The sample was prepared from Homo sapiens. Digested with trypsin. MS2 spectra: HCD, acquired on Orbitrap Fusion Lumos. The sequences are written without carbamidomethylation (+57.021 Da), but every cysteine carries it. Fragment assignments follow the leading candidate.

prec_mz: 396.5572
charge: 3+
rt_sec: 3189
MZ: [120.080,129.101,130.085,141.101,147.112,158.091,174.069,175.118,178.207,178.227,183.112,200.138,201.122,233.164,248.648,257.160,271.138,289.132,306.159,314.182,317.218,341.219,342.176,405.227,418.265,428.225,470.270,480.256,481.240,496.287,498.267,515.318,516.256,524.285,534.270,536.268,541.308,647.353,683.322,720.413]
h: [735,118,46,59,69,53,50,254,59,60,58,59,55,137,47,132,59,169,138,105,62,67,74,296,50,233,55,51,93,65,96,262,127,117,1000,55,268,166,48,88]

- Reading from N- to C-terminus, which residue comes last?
  R, that is, arginine.

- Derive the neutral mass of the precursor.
  1186.650 Da. Working: subtract the proton mass 1.00728 from the m/z, then multiply by 3.

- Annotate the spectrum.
  m/z 158.091: y1-17
m/z 175.118: y1
m/z 289.132: y2-17
m/z 306.159: y2
m/z 314.182: b2
m/z 341.219: int(NLI)
m/z 405.227: y3
m/z 428.225: b3
m/z 470.270: int(K(+114.04)NL)
m/z 498.267: b8-18(2+)
m/z 516.256: y4-18
m/z 524.285: b4-17
m/z 534.270: y4
m/z 541.308: b4
m/z 647.353: y5

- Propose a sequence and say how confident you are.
  AK(+114.04)NLIEVMR - 99%

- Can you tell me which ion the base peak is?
  The peak at m/z 534.270 is y4: the last 4 residues (EVMR), charge 1+.

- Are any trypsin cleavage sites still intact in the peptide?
  Zero.